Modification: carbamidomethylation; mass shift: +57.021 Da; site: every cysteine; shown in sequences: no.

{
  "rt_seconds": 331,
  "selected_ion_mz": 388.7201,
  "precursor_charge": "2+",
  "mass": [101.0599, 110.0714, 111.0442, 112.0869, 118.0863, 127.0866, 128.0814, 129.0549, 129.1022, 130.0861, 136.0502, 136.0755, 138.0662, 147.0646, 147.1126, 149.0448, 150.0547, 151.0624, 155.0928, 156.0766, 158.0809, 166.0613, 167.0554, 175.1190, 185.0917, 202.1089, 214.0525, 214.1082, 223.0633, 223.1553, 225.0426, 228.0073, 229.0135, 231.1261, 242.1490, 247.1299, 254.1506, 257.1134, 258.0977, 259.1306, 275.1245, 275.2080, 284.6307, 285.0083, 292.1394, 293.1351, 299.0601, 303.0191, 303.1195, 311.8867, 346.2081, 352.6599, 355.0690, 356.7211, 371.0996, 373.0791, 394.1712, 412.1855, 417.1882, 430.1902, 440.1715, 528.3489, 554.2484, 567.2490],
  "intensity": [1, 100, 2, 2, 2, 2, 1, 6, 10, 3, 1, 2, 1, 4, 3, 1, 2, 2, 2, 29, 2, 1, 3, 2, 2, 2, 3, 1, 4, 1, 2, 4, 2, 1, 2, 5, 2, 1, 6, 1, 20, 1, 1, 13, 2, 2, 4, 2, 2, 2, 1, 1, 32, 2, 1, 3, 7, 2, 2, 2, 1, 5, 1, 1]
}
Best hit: TM(ox)GPVKK
How sure: probable
Elemental formula: C33H61N9O10S | Theoretical neutral mass: 775.4262 Da | Precursor mass error: -0.7 ppm | Bonds covered: 3 of 6
Fragment annotation:
| m/z | ion |
|---|---|
| 129.1022 | y1-H2O |
| 130.0861 | y1-NH3 |
| 147.1126 | y1 |
| 185.0917 | b2-CH4SO |
| 275.2080 | y2 |
| 356.7211 | prec-CH4SO^2+ |
| 528.3489 | y5 |

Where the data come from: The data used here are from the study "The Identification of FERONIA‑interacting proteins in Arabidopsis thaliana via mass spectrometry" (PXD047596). The sample originates from Arabidopsis thaliana. Digestion was done with trypsin. Instrument: Q Exactive HF-X (fragmentation by HCD).